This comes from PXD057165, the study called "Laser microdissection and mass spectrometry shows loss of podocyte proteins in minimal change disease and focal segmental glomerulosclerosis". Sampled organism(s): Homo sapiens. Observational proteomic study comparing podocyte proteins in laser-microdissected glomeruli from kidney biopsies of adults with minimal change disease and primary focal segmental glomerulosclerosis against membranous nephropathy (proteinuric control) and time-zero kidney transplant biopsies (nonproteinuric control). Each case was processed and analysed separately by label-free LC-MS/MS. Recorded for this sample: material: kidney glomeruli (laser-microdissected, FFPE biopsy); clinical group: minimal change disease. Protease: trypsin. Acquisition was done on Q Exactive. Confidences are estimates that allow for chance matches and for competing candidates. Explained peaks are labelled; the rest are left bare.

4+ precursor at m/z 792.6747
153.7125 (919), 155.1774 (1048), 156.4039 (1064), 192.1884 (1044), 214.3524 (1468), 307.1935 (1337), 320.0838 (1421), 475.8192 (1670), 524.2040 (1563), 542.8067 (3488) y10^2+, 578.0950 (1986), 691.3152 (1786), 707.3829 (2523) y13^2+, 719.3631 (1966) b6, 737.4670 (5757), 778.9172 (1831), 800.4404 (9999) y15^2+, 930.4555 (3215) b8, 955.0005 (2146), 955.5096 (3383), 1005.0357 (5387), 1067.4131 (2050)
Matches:
- FVC[+57.0215]AQLPNPVLESISVIDTPGILSGEKQR, 0.60
Observed mass: 3166.670 Da